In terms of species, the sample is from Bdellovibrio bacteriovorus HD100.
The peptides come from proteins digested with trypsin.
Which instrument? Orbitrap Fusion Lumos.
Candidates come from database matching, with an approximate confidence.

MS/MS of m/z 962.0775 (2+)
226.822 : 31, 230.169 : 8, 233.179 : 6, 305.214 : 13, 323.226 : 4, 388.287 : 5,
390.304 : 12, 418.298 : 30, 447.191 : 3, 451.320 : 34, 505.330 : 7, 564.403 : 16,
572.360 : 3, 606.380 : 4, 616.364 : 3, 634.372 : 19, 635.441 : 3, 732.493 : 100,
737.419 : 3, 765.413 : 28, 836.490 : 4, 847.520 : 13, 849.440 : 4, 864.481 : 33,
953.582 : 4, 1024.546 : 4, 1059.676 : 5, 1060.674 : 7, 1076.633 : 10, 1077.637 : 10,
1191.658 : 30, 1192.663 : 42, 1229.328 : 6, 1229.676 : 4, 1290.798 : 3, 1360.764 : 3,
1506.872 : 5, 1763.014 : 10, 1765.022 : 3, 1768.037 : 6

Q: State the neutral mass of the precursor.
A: The expression (m/z − 1.00728) × 2 evaluates to 1922.140 Da.

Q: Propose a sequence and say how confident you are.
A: (tmtpro)-ISEMVVLDPALK(tmtpro)
Certainty: almost certain, 99%
Lower-ranked matches: none in contention

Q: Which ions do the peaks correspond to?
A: 451.320 y1 | 564.403 y2 | 635.441 y3 | 732.493 y4 | 847.520 y5 | 1059.676 y7 | 418.298 b1 | 505.330 b2 | 634.372 b3 | 765.413 b4 | 864.481 b5 | 1076.633 b7 | 1191.658 b8 | 616.364 b3-H2O | 390.304 a1 | 606.380 a3 | 737.419 a4 | 836.490 a5 | 447.191 int(SEMV) | 305.214 tag ion | 1077.637 b7 13C | 1192.663 b8 13C